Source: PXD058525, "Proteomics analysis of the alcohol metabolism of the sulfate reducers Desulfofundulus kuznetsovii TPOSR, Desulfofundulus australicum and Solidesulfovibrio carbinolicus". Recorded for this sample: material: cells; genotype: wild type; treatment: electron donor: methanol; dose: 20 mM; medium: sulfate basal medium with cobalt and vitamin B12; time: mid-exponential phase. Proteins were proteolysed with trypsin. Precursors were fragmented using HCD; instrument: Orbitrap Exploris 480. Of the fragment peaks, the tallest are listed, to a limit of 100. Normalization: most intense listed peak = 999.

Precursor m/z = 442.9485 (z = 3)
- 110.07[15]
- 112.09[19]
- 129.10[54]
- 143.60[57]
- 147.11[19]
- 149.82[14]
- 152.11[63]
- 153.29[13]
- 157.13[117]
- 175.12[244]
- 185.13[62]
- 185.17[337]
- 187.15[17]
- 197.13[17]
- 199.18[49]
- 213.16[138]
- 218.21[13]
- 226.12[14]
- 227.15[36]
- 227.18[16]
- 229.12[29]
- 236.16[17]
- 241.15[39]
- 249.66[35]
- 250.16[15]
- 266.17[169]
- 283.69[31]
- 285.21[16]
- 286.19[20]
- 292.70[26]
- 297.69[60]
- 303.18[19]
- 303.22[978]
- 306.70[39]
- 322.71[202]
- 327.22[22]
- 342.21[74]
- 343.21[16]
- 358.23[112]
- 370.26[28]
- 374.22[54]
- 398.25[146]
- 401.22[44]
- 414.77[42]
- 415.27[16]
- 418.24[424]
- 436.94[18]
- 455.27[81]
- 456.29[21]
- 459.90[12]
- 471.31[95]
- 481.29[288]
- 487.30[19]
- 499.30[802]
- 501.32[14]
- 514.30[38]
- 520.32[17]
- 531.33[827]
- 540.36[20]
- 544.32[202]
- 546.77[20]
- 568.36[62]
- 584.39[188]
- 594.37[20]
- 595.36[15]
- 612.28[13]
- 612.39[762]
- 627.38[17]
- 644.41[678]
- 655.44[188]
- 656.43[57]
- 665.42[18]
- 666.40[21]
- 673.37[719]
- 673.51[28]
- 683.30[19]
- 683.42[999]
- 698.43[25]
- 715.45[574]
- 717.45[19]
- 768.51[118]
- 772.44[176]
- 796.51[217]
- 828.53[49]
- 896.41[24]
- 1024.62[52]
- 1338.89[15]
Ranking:
  RLGATLAIIDKR (confident)
Formula: C58H107N19O16; Calculated monoisotopic mass: 1325.8143 Da; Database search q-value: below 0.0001; Source protein: Ribose-phosphate pyrophosphokinase (prs, A0A4V0YQP3); Residues: 184-195; Residues the ladder does not order: R1-G3
Peak identities: 683.42 (b7) | 303.22 (y2) | 531.33 (y4) | 499.30 (b5) | 612.39 (b6) | 644.41 (y5) | 715.45 (y6) | 418.24 (y3) | 481.29 (b5-H2O) | 175.12 (y1) | 796.51 (b8) | 322.71 (y5++) | 584.39 (a6) | 266.17 (y4++) | 398.25 (b4) | 768.51 (a8) | 358.23 (y6++) | 471.31 (a5) | 342.21 (b7++) | 152.11 (y2++) | 297.69 (b6-H2O++) | 143.60 (y2-NH3++) | 1024.62 (b10) | 199.18 (int II-CO) | 828.53 (y7) | 401.22 (y3-NH3) | 414.77 (y7++) | 241.15 (b5-H2O++) | 306.70 (b6++) | 514.30 (y4-NH3) | 229.12 (int ID) | 370.26 (a4) | 698.43 (y6-NH3) | 327.22 (b3) | 666.40 (b7-NH3) | 456.29 (y8-H2O++) | 286.19 (y2-NH3) | 594.37 (b6-H2O) | 112.09 (Imm-R-NH3) | 665.42 (b7-H2O) | 436.94 (precursor-H2O+++) | 520.32 (y10-H2O++) | 285.21 (y2-H2O) | 227.18 (int II) | 250.16 (b5++) | 595.36 (b6-NH3)